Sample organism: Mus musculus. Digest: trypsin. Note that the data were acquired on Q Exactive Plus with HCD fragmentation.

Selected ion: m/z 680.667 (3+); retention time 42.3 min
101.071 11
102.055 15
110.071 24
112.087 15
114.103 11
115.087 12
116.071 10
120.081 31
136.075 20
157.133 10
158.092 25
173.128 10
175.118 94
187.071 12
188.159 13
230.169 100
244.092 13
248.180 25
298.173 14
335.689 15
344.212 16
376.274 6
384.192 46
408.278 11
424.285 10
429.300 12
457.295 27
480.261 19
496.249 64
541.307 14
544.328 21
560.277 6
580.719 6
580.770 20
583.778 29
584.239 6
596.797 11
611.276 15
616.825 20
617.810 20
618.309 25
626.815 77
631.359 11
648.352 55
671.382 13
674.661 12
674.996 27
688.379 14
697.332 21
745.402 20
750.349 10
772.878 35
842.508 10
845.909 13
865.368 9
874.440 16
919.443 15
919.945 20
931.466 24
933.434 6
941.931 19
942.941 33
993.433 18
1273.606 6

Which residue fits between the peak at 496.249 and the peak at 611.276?
The gap amounts to 115.027; the matching residue is aspartate (D) at residue mass 115.027.

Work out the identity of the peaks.
y1 +R (175.12); y4 +SSF (496.25); y5 +D (611.28); y6^2 +R (384.19); y10^2 (583.78); b2 +(tmt)-GG (344.21); b3 +I (457.30); b4 +S (544.33); b5 +S (631.36); b6 +G (688.38); b7 +G (745.40); b8 +E (874.44); b9 +G (931.47); b12 +VQD (1273.61); b14^2 +RD (772.88); b17^2 +SSF (933.43); y1-NH3 (158.09); y6-NH3 (750.35); y7-NH3 (865.37); y8-NH3 (993.43); a3 (429.30); prec-H2O^3 (674.66); prec-NH3^3 (675.00); int GE (187.07); int QD (244.09); Q immonium (101.07); E immonium (102.06); R-NH3 immonium (112.09); F immonium (120.08); intact tag (230.17)

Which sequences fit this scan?
1. (tmt)-GGISSGGEGVQDRDSSFR, 0.99

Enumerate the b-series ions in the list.
b2, b3, b4, b5, b6, b7, b8, b9, b12, b14 and b17.